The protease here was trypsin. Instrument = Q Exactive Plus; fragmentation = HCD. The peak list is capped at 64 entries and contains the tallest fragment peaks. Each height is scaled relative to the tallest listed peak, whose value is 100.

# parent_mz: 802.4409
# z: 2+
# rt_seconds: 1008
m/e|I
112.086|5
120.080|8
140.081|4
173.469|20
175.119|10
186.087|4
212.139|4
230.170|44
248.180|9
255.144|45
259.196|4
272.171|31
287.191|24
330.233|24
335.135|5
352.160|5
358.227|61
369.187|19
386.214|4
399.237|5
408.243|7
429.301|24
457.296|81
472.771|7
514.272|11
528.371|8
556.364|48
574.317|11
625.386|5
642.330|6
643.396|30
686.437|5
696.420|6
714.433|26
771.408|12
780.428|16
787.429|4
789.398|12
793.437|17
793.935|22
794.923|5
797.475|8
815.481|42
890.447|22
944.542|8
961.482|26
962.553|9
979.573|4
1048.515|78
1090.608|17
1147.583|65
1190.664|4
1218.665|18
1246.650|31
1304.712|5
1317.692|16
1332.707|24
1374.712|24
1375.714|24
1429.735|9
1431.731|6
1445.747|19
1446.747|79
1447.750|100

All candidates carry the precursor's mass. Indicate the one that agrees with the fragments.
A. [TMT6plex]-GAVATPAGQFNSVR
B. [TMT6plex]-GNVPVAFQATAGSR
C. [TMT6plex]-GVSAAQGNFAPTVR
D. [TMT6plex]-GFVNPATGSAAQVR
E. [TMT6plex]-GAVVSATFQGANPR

Select E ([TMT6plex]-GAVVSATFQGANPR). Number of matched b and y ions: 8 for A, 4 for B, 3 for C, 3 for D and 23 for E.

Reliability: 0.99
Marked peaks:
m/z 457.296: b3+
m/z 1048.515: y10+
m/z 1147.583: y11+
m/z 358.227: b2+
m/z 556.364: b4+
m/z 255.144: y2-NH3+
m/z 230.170: tag ion
m/z 815.481: b7+
m/z 272.171: y2+
m/z 1246.650: y12+
m/z 643.396: b5+
m/z 961.482: y9+
m/z 714.433: b6+
m/z 287.191: b1+
m/z 330.233: a2+
m/z 1332.707: b12+
m/z 429.301: a3+
m/z 890.447: y8+
m/z 793.935: parent-H2O++ iso1
m/z 369.187: y3-NH3+
m/z 1218.665: b11+
m/z 793.437: parent-H2O++
m/z 1090.608: b9+
m/z 1317.692: y13+
m/z 789.398: y7+
m/z 514.272: y5+
m/z 175.119: y1+
m/z 962.553: b8+
m/z 797.475: b7-H2O+
m/z 944.542: b8-H2O+
m/z 120.080: imm(F)
m/z 528.371: a4+
m/z 642.330: y6+
m/z 696.420: b6-H2O+
m/z 1304.712: a12+
m/z 625.386: b5-H2O+
m/z 686.437: a6+
m/z 112.086: imm(R-NH3)
m/z 259.196: a1+
m/z 386.214: y3+
m/z 186.087: int. QG
m/z 1190.664: a11+